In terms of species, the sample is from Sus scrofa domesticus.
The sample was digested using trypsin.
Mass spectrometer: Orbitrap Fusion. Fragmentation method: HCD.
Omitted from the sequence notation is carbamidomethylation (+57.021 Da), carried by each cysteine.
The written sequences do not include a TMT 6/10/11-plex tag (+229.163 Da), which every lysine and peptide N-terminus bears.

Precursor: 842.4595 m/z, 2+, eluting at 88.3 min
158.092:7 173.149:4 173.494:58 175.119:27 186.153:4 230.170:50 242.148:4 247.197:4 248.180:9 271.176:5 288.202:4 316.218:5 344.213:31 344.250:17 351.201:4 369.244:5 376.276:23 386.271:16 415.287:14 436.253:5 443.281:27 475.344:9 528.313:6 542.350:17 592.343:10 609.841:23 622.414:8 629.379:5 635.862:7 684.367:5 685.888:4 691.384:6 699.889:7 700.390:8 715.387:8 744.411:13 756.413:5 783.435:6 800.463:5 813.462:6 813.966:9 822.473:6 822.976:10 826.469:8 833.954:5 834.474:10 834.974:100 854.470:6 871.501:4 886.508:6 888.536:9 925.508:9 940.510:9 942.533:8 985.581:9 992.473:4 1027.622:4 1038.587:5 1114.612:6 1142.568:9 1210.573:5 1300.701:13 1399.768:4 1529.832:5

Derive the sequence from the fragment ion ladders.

Precursor m/z 842.4595 at 2+ works out to 1682.904 Da neutral mass.

y series, read from the C-terminus, beginning at water plus a proton (19.018):
y1 376.276: +357.258 = K(+229.16)
y2 475.344: +99.068 = V
y3 622.414: +147.070 = F
y 940.510: +318.096 = a gap (residues unknown)
y 1142.568: +202.058 = maybe A + M, or D + S; order not shown
Last y ion to MH+: 541.34 = a gap (residues unknown)

Start at 1.007 (a proton) and follow the b series from the N-terminus:
b1 344.213: +343.206 = N with the terminal +229.16
b2 443.281: +99.068 = V
b3 542.350: +99.069 = V
b4 629.379: +87.029 = S
b5 744.411: +115.032 = D

Combined: NVVSD<gap 318.096>FVK. These steps give only the mass of each gap.

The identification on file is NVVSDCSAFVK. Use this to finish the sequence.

318.096: C[Carbamidomethyl]SA, 318.100 by calculation
The peptide's calculated mass is 1682.907 Da.

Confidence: 99%
Peak annotations: tag ion = 230.170, b1 = 344.213, b2 = 443.281, y1 = 376.276, b3 = 542.350, a2 = 415.287, b5 = 744.411, y8 = 1142.568, y2 = 475.344, y6 = 940.510, y3 = 622.414, b4 = 629.379, a1 = 316.218, p-NH3(2+) = 833.954